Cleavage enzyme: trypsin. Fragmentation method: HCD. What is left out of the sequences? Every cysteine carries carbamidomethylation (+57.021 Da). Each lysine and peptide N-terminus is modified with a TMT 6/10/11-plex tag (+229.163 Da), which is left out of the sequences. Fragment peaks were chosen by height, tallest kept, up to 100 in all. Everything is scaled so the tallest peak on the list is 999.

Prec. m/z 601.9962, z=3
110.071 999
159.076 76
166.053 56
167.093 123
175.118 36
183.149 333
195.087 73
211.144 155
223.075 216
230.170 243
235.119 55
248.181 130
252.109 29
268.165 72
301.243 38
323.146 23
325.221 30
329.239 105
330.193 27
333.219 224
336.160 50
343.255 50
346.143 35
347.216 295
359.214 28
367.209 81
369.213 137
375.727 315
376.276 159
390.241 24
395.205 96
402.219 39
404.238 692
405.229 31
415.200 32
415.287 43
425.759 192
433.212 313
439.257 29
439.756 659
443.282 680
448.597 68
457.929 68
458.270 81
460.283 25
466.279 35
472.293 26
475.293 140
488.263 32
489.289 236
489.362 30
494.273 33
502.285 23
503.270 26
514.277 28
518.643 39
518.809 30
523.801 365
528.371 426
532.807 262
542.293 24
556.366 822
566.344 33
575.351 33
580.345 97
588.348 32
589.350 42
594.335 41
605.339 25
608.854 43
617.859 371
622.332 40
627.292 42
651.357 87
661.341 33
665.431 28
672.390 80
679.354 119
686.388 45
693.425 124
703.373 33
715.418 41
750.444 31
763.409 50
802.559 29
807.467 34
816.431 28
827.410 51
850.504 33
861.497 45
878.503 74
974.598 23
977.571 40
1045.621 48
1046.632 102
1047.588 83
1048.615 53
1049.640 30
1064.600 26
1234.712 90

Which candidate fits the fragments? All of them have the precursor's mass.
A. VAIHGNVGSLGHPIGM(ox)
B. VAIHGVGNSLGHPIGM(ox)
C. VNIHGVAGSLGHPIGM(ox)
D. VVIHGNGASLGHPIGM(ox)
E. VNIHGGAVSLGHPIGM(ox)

Which one? E, VNIHGGAVSLGHPIGM(ox). Number of matched b and y ions: 15 for A, 15 for B, 21 for C, 15 for D and 25 for E.

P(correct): 0.99
Ion assignments:
110.071 → imm(H)
159.076 → y2-64
166.053 → y1
167.093 → int(HG-28)
183.149 → int(PI-28)
195.087 → int(HG)
211.144 → int(PI)
223.075 → y2
230.170 → whole tag
235.119 → int(HP)
252.109 → int(HGG)
268.165 → int(PIG)
301.243 → a1
323.146 → int(HGGA)
329.239 → b1
336.160 → y3
347.216 → b4^2
369.213 → y4-64
375.727 → b5^2
395.205 → int(SLGH)
404.238 → b6^2
415.200 → y4-18
415.287 → a2
433.212 → y4
439.756 → b7^2
443.282 → b2
489.289 → b8^2
523.801 → b9-18^2
528.371 → a3
532.807 → b9^2
556.366 → b3
580.345 → b10-18^2
589.350 → b10^2
608.854 → b11-18^2
617.859 → b11^2
627.292 → y6
665.431 → a4
686.388 → b12^2
693.425 → b4
750.444 → b5
763.409 → y8-64
807.467 → b6
827.410 → y8
850.504 → a7
878.503 → b7
977.571 → b8
1047.588 → b9-17
1064.600 → b9
1234.712 → b11